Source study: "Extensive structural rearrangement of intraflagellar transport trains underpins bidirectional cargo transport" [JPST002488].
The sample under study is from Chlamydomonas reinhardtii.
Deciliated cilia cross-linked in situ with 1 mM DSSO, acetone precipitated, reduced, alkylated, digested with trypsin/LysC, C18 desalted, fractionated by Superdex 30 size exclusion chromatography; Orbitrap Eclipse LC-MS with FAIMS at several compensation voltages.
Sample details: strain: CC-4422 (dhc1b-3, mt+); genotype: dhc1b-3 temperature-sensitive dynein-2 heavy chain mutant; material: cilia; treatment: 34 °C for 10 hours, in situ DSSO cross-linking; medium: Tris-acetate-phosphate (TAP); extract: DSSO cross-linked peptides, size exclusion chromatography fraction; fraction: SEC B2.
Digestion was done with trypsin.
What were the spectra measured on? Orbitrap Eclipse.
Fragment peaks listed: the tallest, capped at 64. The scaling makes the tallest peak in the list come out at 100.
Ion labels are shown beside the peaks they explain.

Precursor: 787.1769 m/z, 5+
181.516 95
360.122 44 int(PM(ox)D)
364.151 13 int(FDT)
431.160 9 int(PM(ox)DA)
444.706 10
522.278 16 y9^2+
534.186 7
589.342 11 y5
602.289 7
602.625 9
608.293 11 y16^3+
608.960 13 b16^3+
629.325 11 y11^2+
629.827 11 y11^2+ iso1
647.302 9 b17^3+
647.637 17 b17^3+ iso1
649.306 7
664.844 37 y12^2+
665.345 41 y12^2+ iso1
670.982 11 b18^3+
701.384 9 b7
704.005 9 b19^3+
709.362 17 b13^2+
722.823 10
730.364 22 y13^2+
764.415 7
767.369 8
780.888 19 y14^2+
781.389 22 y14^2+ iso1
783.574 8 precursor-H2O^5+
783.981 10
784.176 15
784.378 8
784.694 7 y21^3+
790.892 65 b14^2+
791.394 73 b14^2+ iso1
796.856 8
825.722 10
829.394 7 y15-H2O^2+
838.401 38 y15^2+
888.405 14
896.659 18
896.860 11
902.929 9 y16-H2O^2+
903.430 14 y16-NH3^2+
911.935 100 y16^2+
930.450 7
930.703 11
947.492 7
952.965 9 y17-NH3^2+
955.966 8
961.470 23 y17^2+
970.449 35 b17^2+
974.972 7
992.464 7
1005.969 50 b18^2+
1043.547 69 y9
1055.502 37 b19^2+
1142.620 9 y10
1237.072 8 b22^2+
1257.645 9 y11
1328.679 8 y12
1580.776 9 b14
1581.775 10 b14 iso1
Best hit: KLSDGSLMTFSHIYPM(ox)DAVFDTMADVPEEVATNKR [strong, 90%]
Modifications: oxidation on M16
Share of listed intensity explained: 76%
Precursor neutral mass: 3930.848 Da
Order taken from the database: K1-L7, M8-I13, P15-M16, P27-V30, A31-R35